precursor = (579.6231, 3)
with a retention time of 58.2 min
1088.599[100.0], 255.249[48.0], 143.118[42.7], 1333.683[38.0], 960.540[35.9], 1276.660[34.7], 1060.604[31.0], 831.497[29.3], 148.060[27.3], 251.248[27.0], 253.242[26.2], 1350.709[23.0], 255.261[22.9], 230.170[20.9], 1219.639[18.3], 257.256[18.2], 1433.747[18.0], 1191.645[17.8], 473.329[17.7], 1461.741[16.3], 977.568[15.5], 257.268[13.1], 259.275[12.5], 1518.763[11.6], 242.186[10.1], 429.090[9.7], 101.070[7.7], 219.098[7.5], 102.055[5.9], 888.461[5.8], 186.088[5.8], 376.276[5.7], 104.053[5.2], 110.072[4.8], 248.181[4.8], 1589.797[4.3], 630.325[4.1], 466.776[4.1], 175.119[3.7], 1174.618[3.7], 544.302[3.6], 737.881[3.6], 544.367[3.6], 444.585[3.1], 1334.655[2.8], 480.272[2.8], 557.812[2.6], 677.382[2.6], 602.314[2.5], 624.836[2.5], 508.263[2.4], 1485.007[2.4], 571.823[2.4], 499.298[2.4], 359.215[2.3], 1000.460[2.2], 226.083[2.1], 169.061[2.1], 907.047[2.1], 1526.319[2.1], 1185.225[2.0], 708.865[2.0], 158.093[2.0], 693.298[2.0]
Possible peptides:
1. [TMT6plex]-EK[TMT6plex]DEQMGGQGAE - confident, 99%
Modified residues: a TMT 6/10/11-plex tag on the N-terminus and a TMT 6/10/11-plex tag on K2 | Monoisotopic mass: 1735.8453 Da | Error: +1.3 ppm | Bond coverage: 10 of 11 | Precursor neutral mass: 1735.847 Da
Matched peaks:
1088.599[100.0] [b5], 255.249[48.0] [?], 143.118[42.7] [?], 1333.683[38.0] [b8], 960.540[35.9] [b4], 1276.660[34.7] [b7], 1060.604[31.0] [a5], 831.497[29.3] [b3], 148.060[27.3] [y1], 251.248[27.0] [?], 253.242[26.2] [?], 1350.709[23.0] [?], 255.261[22.9] [?], 230.170[20.9] [tag ion], 1219.639[18.3] [b6], 257.256[18.2] [?], 1433.747[18.0] [a9], 1191.645[17.8] [a6], 473.329[17.7] [?], 1461.741[16.3] [b9], 977.568[15.5] [?], 257.268[13.1] [?], 259.275[12.5] [?], 1518.763[11.6] [b10], 242.186[10.1] [?], 429.090[9.7] [?], 101.070[7.7] [Imm-Q], 219.098[7.5] [y2], 102.055[5.9] [Imm-E], 888.461[5.8] [?], 186.088[5.8] [internal-GQ], 376.276[5.7] [?], 104.053[5.2] [Imm-M], 110.072[4.8] [?], 248.181[4.8] [?], 1589.797[4.3] [b11], 630.325[4.1] [b7-17(2+)], 466.776[4.1] [?], 175.119[3.7] [?], 1174.618[3.7] [?], 544.302[3.6] [?], 737.881[3.6] [?], 544.367[3.6] [?], 444.585[3.1] [?], 1334.655[2.8] [?], 480.272[2.8] [?], 557.812[2.6] [?], 677.382[2.6] [?], 602.314[2.5] [?], 624.836[2.5] [?], 508.263[2.4] [?], 1485.007[2.4] [?], 571.823[2.4] [?], 499.298[2.4] [?], 359.215[2.3] [b1], 1000.460[2.2] [?], 226.083[2.1] [?], 169.061[2.1] [?], 907.047[2.1] [?], 1526.319[2.1] [?], 1185.225[2.0] [?], 708.865[2.0] [?], 158.093[2.0] [internal-GQ-28], 693.298[2.0] [?]

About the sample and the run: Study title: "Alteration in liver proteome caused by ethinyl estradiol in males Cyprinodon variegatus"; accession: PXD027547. Origin (species): Cyprinodon variegatus. The protease here was trypsin. Acquired on LTQ Orbitrap Elite.